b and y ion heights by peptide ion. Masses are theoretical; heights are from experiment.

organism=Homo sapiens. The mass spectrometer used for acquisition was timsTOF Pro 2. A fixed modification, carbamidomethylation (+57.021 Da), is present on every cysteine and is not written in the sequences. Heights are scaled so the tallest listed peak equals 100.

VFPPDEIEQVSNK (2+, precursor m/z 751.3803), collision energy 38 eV
- 247.14: I = 95.6 [b2]
- 348.19: I = 85.1 [y3]
- 447.26: I = 72.8 [y4]
- 685.32: I = 97.4 [b6]
- 704.36: I = 66.7 [y6]
- 798.40: I = 70.2 [b7]
- 817.44: I = 100.0 [y7]
- 946.48: I = 64.9 [y8]
- 1061.51: I = 61.4 [y9]
- 1154.57: I = 67.5 [b10]
- 1158.56: I = 50.0 [y10]
- 1255.62: I = 44.7 [y11]

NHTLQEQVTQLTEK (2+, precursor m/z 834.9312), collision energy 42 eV
- 252.11: I = 76.8 [b2]
- 353.16: I = 88.8 [b3]
- 377.20: I = 65.1 [y3]
- 466.24: I = 43.3 [b4]
- 490.29: I = 43.3 [y4]
- 594.30: I = 62.3 [b5]
- 618.35: I = 48.8 [y5]
- 719.39: I = 85.1 [y6]
- 723.34: I = 75.8 [b6]
- 818.46: I = 32.1 [y7]
- 851.40: I = 100.0 [b7]
- 946.52: I = 46.5 [y8]
- 950.47: I = 27.9 [b8]
- 1051.52: I = 50.2 [b9]
- 1075.56: I = 96.3 [y9]
- 1179.58: I = 32.1 [b10]
- 1203.62: I = 26.5 [y10]
- 1292.66: I = 54.4 [b11]
- 1316.71: I = 37.7 [y11]
- 1393.71: I = 11.6 [b12]
- 1417.75: I = 34.9 [y12]

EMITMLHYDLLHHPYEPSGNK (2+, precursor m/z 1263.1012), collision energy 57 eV
- 475.22: I = 30.7 [b4]
- 502.26: I = 44.3 [y5]
- 606.26: I = 49.5 [b5]
- 631.30: I = 47.2 [y6]
- 856.41: I = 29.2 [b7]
- 891.42: I = 31.6 [y8]
- 1019.47: I = 100.0 [b8]
- 1028.48: I = 20.8 [y9]
- 1134.50: I = 4.2 [b9]
- 1165.54: I = 31.1 [y10]
- 1247.58: I = 26.9 [b10]
- 1669.80: I = 41.5 [y14]

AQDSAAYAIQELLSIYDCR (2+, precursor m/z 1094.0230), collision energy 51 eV
- 402.16: I = 60.6 [b4]
- 473.20: I = 100.0 [b5]
- 544.24: I = 71.6 [b6]
- 613.24: I = 58.1 [y4]
- 707.30: I = 65.2 [b7]
- 726.32: I = 47.1 [y5]
- 778.34: I = 16.8 [b8]
- 813.36: I = 67.7 [y6]
- 891.42: I = 62.6 [b9]
- 926.44: I = 54.2 [y7]
- 1168.57: I = 7.1 [y9]
- 1261.61: I = 72.9 [b12]
- 1296.63: I = 45.8 [y10]
- 1480.75: I = 44.5 [y12]